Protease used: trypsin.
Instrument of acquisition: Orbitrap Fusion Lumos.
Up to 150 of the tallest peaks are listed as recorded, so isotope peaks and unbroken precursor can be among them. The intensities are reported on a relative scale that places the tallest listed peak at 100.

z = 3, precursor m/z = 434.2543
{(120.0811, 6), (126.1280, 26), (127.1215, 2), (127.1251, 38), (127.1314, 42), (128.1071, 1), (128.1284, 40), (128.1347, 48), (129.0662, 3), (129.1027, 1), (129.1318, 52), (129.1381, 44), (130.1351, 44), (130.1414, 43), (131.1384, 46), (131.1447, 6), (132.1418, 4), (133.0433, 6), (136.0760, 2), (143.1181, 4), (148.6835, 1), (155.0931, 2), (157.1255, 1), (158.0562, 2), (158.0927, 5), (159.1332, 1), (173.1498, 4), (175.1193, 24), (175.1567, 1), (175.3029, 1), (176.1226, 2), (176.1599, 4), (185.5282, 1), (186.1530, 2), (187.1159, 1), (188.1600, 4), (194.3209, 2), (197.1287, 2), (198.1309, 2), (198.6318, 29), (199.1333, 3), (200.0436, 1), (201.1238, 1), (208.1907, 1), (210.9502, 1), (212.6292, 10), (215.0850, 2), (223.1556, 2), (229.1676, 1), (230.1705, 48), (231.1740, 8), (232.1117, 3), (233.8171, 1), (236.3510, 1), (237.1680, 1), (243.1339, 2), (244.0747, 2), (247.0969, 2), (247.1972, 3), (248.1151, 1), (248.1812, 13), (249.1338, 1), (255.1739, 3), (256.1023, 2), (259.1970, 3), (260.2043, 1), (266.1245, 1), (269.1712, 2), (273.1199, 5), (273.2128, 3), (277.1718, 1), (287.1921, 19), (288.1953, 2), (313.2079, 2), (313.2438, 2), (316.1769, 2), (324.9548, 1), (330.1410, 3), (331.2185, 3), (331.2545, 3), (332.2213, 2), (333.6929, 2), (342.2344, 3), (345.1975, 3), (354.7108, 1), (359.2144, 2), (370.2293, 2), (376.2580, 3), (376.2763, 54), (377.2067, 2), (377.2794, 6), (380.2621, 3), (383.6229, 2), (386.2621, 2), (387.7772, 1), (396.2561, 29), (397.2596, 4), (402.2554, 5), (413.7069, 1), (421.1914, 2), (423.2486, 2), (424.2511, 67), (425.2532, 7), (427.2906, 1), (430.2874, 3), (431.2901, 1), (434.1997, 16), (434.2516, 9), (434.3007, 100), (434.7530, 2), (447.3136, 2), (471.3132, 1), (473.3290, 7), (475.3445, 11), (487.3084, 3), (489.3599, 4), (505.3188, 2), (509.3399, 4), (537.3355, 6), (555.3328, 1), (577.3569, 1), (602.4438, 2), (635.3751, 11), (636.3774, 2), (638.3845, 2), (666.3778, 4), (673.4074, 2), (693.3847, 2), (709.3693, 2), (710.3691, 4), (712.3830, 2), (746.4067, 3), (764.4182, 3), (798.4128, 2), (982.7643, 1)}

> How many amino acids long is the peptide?
7 amino acid residues.

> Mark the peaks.
tag reporter (126.1280); tag reporter (127.1215); tag reporter (127.1251); tag reporter (127.1314); tag reporter (128.1284); tag reporter (128.1347); tag reporter (129.1318); tag reporter (129.1381); tag reporter (130.1351); tag reporter (130.1414); tag reporter (131.1384); tag reporter (131.1447); tag reporter 13C (132.1418); imm C(cam) (133.0433); b2 2+ (212.6292); cleaved tag (230.1705); cleaved tag 13C (231.1740); int LE (243.1339); a1 (259.1970); b3 2+ (269.1712); b1 (287.1921); b1 13C (288.1953); b4 2+ (333.6929); y1 (376.2763); y1 13C (377.2794); a2 (396.2561); a2 13C (397.2596); b5 2+ (413.7069); b2 (424.2511); b2 13C (425.2532); parent 3+ (434.2516); y2 (475.3445); a3 (509.3399); b3 (537.3355); y3 (635.3751); y3 13C (636.3774); a4 (638.3845); b4 (666.3778); y4-H2O (746.4067); y4 (764.4182)

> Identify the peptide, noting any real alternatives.
  (tmt)-GHLEC(cam)VK(tmt) [99%]

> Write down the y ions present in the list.
y1, y2, y3 and y4.

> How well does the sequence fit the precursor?
From the calculated m/z, 434.2531, an error of +2.8 ppm follows.

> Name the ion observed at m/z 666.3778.
The peak at m/z 666.3778 comes from b4, that is, the first 4 residues (GHLE), charge 1+.